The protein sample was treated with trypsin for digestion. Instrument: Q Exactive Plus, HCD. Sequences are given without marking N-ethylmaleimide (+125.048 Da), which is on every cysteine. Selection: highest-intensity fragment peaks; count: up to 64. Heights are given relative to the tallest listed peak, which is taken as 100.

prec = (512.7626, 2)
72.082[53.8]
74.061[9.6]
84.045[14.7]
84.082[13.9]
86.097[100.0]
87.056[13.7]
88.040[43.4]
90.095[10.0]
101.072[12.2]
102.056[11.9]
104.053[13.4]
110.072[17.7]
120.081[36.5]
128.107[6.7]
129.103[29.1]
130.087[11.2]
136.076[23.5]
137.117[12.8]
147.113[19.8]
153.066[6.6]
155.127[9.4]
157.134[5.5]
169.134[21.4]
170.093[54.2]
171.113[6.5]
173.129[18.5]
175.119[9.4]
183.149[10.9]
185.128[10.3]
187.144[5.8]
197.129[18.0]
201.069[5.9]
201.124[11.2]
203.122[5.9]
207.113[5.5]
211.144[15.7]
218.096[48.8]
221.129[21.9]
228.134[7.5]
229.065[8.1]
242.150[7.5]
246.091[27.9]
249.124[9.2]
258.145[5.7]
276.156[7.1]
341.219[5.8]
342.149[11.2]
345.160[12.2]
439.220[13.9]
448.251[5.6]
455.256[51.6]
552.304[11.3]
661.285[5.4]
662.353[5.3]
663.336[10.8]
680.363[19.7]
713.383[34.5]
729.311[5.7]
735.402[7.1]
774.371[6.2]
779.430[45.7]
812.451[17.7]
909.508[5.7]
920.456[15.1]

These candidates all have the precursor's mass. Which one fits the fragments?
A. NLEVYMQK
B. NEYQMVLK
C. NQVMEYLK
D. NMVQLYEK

D, NMVQLYEK.

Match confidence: secure, 99%
Interpreted peaks:
y1: 147.11
y2: 276.16
y3: 439.22
y4: 552.30
y5: 680.36
y6: 779.43
b2: 246.09
b3: 345.16
y1-H2O: 129.10
y1-NH3: 130.09
y2-H2O: 258.15
y5-H2O: 662.35
y5-NH3: 663.34
b2-NH3: 229.07
a1: 87.06
a2: 218.10
int. VQ: 228.13
int. QL: 242.15
int. VQL: 341.22
imm. V: 72.08
imm. E-H2O: 84.05
imm. K-NH3: 84.08
imm. L/I: 86.10
imm. Q: 101.07
imm. E: 102.06
imm. M: 104.05
imm. Y: 136.08